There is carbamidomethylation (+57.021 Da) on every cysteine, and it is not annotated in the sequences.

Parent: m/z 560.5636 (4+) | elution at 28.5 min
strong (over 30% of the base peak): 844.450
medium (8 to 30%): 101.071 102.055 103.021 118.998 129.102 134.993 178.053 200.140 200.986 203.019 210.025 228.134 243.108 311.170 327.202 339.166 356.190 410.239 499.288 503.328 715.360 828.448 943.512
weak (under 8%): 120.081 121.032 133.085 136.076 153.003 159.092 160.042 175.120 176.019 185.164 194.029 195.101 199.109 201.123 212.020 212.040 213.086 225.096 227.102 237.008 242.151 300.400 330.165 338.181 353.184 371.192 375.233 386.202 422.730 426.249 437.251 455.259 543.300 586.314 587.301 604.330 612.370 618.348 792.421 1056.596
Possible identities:
1. (ac)-STVKEQLIQNLVPEDKLSR - very strong
Modifications: acetylation on the N-terminus
Monoisotopic mass: 2238.2220 Da
Precursor error: +1.5 ppm
Matched intensity: 46%
Species: Mus musculus
Fragment annotation: imm. Q 101.071; a1 102.055; y1 175.120; b2-H2O 213.086; internal NLV 327.202; b3 330.165; internal IQN 356.190; internal EQL 371.192; y3 375.233; internal KEQ 386.202; y7^2 422.730; internal QNLV 455.259; internal KEQL 499.288; y4 503.328; b5 587.301; y5 618.348; b6 715.360; b7 828.448; y7 844.450; y8 943.512; y9 1056.596

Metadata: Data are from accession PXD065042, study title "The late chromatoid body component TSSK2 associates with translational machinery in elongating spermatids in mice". The analysed material came from Mus musculus. Conditions of this sample: strain: C57BL/6; material: testis lysate; treatment: anti-TSSK2 immunoprecipitation; extract: co-immunoprecipitation on Protein G beads. Enzyme: trypsin. Measured on Q Exactive HF (HCD).